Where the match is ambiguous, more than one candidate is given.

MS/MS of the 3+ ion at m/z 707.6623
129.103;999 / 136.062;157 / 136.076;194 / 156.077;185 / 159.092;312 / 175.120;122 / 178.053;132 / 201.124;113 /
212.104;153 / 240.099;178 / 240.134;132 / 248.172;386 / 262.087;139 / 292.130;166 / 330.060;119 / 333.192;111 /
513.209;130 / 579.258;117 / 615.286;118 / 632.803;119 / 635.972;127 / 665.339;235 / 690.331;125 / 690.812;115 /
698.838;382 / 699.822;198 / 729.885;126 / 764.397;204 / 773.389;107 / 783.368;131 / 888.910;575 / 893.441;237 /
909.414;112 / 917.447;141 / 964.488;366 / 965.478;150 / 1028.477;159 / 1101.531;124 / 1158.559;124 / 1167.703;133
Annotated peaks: [(175.120, "y1"), (665.339, "y6"), (764.397, "y7"), (893.441, "y8"), (964.488, "y9"), (1101.531, "y10"), (632.803, "y11^2"), (690.331, "y12^2"), (783.368, "y13^2"), (888.910, "y15^2"), (579.258, "b9^2"), (292.130, "int. FGS"), (513.209, "int. PNWD"), (136.076, "Imm-Y"), (159.092, "Imm-W")]
Suggested sequence: SEKPNWDYHAEVQAFGSR
Assignment confidence: confident
Alternatives: n/a
Elemental formula: C94H133N27O30
Calculated monoisotopic mass: 2119.9712 Da
Precursor error: -2.9 ppm
Matched intensity: 40%
Cleavages seen: 10 of 17
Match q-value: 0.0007
Protein match: Large ribosomal subunit protein mL44 (Mrpl44, Q9CY73)
Protein positions: 61-78
Neutral mass: 2119.965 Da
Residues the ladder does not order: S1-K3, P4-N5, Q13-S17

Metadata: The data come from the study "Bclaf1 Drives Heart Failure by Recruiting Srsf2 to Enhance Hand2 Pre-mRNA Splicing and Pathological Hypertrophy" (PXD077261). Source organism: Mus musculus. The study examines how Bclaf1 drives pathological cardiac hypertrophy and heart failure with reduced ejection fraction in mice, acting with the splicing factor Srsf2 on Hand2 pre-mRNA splicing. The two mass spectrometry runs are in-gel digests of stained protein bands, likely from a pull-down used to identify Bclaf1 interaction partners. The protease used was trypsin. Instrument: Q Exactive (fragmentation by HCD).